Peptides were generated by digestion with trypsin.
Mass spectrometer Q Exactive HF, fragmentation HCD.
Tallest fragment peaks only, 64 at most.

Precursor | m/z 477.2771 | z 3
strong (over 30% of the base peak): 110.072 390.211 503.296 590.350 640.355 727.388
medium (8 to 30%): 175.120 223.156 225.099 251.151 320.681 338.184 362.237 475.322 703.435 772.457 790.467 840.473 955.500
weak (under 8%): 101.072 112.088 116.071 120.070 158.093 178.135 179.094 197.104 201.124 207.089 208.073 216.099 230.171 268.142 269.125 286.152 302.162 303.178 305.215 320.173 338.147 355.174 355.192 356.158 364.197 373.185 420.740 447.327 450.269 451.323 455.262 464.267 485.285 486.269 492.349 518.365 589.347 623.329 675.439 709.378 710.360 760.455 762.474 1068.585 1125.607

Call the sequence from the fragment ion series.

Taking the precursor at m/z 477.2771 with its charge of 3+, we get a neutral mass of 1428.809 Da.

y series | from C-terminus | start H2O + H+ (19.018):
y1 175.120: +156.102 = R
y2 303.178: +128.058 = Q
y3 390.211: +87.033 = S
y4 503.296: +113.085 = L/I
y5 640.355: +137.059 = H
y6 727.388: +87.033 = S
y7 840.473: +113.085 = L/I
y8 955.500: +115.027 = D
y9 1068.585: +113.085 = L/I
What is left from the last y ion to MH+: 361.23 = G with the terminal +304.21

b ions: N-terminus first, starting mass one proton (1.007):
b1 362.237: +361.230 = G with the terminal +304.21
b2 475.322: +113.085 = L/I
b3 590.350: +115.028 = D
b4 703.435: +113.085 = L/I
b5 790.467: +87.032 = S

The spectrum is assigned to [TMTpro]-GLDISHISQR, calculated mass 1428.801 Da. The steps do not tell L from I, so the letters chosen there are not shown by the ladders.

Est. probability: 0.99
Labelled peaks:
101.072  imm. Q
110.072  imm. H
112.088  imm. R-17
158.093  y1-17
175.120  y1
197.104  internal-SH-28
201.124  internal-IS
207.089  internal-SH-18
216.099  internal-SQ
223.156  internal-HI-28
225.099  internal-SH
251.151  internal-HI
286.152  y2-17
303.178  y2
305.215  intact tag
320.173  internal-ISH-18
320.681  y5^2
338.184  internal-ISH
355.192  y6-18^2
362.237  b1
364.197  y6^2
373.185  y3-17
390.211  y3
420.740  y7^2
447.327  a2
455.262  b6-18^2
464.267  b6^2
475.322  b2
485.285  y4-18
486.269  y4-17
503.296  y4
590.350  b3
623.329  y5-17
640.355  y5
675.439  a4
703.435  b4
709.378  y6-18
710.360  y6-17
727.388  y6
762.474  a5
772.457  b5-18
790.467  b5
840.473  y7
955.500  y8
1068.585  y9